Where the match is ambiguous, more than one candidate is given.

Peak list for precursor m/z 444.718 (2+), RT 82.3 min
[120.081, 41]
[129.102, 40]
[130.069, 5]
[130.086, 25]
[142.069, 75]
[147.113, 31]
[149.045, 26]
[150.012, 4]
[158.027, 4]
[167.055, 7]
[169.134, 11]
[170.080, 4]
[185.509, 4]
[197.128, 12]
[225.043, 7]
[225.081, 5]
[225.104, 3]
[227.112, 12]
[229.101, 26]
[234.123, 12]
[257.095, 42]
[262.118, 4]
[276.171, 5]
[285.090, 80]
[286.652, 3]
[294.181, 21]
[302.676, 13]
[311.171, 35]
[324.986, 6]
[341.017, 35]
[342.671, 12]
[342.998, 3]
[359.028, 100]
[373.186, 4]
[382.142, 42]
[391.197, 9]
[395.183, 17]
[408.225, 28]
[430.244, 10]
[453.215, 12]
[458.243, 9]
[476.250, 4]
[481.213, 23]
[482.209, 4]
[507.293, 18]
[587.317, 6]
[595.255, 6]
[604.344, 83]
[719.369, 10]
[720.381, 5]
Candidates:
- SFVM[Oxidation]NFK (medium, 65%)
- SFM[Oxidation]VNFK (very low, 30%)
These differ by one swap of neighbours.
Neutral mass: 887.421 Da
Fragment assignments for the first candidate:
ion	m/z
imm(F)	120.081
y1-18	129.102
y1-17	130.086
y1	147.113
y2-18	276.171
y2	294.181
y3-17	391.197
y3	408.225
a4	453.215
b4	481.213
b5	595.255

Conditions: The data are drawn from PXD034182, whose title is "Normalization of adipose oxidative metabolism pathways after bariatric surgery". Origin (species): Homo sapiens. Experimental condition: material: subcutaneous abdominal adipose tissue; clinical group: morbid obesity; time: baseline (at surgery). The proteins underwent trypsin digestion. MS instrument: Q Exactive HF | fragmentation: HCD.